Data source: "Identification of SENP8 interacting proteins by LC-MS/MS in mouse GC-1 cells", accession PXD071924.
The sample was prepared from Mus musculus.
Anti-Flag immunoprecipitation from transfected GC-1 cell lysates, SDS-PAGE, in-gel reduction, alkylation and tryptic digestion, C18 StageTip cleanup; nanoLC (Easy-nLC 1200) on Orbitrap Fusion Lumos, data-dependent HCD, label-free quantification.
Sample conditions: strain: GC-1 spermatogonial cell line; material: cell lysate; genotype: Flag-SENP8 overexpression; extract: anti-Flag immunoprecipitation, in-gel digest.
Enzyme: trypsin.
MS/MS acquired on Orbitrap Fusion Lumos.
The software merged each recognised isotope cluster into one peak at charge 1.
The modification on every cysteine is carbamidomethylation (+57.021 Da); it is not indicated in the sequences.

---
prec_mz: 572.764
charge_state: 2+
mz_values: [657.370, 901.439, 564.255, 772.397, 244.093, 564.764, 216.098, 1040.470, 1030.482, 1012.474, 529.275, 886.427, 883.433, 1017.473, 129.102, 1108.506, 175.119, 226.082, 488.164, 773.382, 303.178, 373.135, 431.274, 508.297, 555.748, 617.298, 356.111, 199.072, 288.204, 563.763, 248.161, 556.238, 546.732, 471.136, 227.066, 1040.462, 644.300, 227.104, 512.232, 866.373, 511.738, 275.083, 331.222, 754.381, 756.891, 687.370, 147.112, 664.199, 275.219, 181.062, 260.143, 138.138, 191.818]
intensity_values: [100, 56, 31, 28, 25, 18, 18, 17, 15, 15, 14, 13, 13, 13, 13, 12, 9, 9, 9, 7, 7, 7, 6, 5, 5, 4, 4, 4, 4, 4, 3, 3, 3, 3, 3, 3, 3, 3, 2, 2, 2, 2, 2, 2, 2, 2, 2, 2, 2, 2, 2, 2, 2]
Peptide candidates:
* NEEDPEKQR (99%)
Calculated mass: 1143.5156 Da
Taxon: Mus musculus
Precursor neutral mass: 1143.513 Da
Peptide ends: one end was not made by the enzyme
Stretches of unproven order: P5-E6
Marked peaks: 175.119 (y1), 303.178 (y2), 431.274 (y3), 657.370 (y5), 772.397 (y6), 901.439 (y7), 1030.482 (y8), 244.093 (b2), 373.135 (b3), 488.164 (b4), 754.381 (y6-H2O), 883.433 (y7-H2O), 1012.474 (y8-H2O), 226.082 (b2-H2O), 227.066 (b2-NH3), 356.111 (b3-NH3), 471.136 (b4-NH3), 216.098 (a2), 563.763 (parent-H2O++), 564.255 (parent-NH3++), 227.104 (int PE)